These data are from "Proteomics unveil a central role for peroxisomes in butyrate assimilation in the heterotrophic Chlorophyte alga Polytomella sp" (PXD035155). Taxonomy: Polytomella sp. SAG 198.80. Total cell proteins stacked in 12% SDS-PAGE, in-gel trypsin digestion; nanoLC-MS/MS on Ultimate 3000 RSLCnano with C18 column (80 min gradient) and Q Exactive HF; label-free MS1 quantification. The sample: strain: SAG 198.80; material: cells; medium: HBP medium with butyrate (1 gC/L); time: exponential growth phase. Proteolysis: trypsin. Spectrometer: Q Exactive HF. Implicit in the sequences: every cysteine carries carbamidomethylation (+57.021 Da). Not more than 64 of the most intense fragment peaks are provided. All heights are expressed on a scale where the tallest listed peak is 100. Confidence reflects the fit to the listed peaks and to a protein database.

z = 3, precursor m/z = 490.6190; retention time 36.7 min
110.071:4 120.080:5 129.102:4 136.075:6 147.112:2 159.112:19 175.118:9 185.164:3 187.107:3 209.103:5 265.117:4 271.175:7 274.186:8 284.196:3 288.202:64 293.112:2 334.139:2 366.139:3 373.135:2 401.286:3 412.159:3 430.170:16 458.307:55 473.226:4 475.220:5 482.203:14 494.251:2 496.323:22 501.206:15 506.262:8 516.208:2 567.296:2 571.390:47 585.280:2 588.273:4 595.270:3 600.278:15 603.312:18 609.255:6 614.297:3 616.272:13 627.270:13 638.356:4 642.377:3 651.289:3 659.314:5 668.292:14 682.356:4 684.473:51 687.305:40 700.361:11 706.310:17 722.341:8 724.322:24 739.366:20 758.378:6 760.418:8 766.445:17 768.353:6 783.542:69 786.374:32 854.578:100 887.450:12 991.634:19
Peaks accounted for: 175.118 [y1], 288.202 [y2], 401.286 [y3], 458.307 [y4], 571.390 [y5], 684.473 [y6], 783.542 [y7], 854.578 [y8], 991.634 [y9], 496.323 [y9^2], 642.377 [y11^2], 187.107 [b2], 616.272 [b5], 687.305 [b6], 786.374 [b7], 271.175 [y2-NH3], 159.112 [a2], 588.273 [a5], 659.314 [a6], 758.378 [a7], 209.103 [int HA], 265.117 [int YE-CO], 284.196 [int AVI], 293.112 [int YE], 412.159 [int YEH-H2O], 430.170 [int YEH], 501.206 [int YEHA], 110.071 [Imm-H], 136.075 [Imm-Y]
Proposed sequence: SVYEHAVILGIIR
Posterior probability: 99%
Molecular formula: C68H112N18O18
Share of listed intensity explained: 70%
Backbone bonds with an ion: 10 of 12
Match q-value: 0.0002
From protein: CSN8/PSMD8/EIF3K domain-containing protein (PPAR00522_LOCUS17846, A0A6U0XYY1)
Order taken from the database: S1-V2, Y3-E4